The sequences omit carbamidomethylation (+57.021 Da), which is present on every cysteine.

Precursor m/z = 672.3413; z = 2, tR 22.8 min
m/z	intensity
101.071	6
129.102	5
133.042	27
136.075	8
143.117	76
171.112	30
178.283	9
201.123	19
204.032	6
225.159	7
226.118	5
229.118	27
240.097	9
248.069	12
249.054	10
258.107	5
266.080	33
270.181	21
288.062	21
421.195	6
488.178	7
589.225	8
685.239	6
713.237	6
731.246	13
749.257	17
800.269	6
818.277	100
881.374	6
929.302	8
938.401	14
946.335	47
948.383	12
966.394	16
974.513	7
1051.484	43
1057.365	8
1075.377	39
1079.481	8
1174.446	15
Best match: PQGSPPFLVNCK (35%)
Measured neutral mass: 1342.668 Da
Ions assigned:
101.071	6	imm(Q)
129.102	5	y1-H2O
133.042	27	imm(C(cam))
136.075	8	?
143.117	76	?
171.112	30	?
178.283	9	?
201.123	19	?
204.032	6	?
225.159	7	?
226.118	5	b2
229.118	27	?
240.097	9	?
248.069	12	?
249.054	10	?
258.107	5	?
266.080	33	?
270.181	21	?
288.062	21	?
421.195	6	y3
488.178	7	?
589.225	8	?
685.239	6	?
713.237	6	?
731.246	13	?
749.257	17	?
800.269	6	?
818.277	100	?
881.374	6	?
929.302	8	?
938.401	14	?
946.335	47	?
948.383	12	?
966.394	16	?
974.513	7	y8
1051.484	43	?
1057.365	8	?
1075.377	39	?
1079.481	8	?
1174.446	15	?

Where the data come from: Species: Homo sapiens. Experimental condition: material: conditioned medium; strain: follower subpopulation. Digest: trypsin. The spectra come from Thermo Orbitrap Fusion Lumos Tribrid, and fragmentation was by HCD.